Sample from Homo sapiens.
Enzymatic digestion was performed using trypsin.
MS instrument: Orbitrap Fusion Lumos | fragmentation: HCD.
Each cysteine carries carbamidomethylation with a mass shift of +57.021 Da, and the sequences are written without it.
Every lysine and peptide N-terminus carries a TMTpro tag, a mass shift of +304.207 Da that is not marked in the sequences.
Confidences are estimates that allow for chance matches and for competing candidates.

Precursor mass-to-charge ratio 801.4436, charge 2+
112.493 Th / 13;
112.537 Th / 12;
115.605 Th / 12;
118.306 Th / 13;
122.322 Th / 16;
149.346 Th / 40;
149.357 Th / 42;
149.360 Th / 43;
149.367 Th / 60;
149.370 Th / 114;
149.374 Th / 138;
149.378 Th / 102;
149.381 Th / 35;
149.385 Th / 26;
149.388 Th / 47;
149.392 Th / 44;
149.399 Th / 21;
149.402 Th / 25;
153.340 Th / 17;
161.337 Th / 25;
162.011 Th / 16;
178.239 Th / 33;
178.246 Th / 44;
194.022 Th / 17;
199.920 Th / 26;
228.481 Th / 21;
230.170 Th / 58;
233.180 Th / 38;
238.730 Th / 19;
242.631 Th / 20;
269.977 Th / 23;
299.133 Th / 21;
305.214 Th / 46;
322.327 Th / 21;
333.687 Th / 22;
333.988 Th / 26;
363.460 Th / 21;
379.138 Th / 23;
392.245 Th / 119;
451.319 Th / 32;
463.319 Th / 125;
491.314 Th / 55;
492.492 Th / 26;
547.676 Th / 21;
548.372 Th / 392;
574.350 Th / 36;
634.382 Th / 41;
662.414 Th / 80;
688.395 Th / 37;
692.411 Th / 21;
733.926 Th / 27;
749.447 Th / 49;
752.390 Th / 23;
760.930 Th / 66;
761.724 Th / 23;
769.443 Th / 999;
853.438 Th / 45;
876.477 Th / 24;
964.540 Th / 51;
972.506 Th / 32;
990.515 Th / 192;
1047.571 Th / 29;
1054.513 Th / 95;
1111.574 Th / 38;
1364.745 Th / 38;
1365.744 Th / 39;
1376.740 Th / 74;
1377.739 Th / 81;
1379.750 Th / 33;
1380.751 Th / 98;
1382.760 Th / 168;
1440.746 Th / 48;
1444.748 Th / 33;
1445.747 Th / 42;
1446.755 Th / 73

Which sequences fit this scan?
- SVM[Oxidation]NTSNPK [secure]

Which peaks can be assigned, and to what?
int(SNP) 299.13
whole tag 305.21
b1 392.25
y1 451.32
a2 463.32
b2 491.31
y2 548.37
b3-CH4SO 574.35
y3 662.41
b4-CH4SO 688.40
y4 749.45
b4 752.39
precursor-CH4SO²⁺ 769.44
b5 853.44
b6-CH4SO 876.48
y6 964.54
b7-CH4SO 990.52
y7-CH4SO 1047.57
b7 1054.51
y7 1111.57

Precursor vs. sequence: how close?
The theoretical m/z is 801.4443, which gives an error of -0.8 ppm.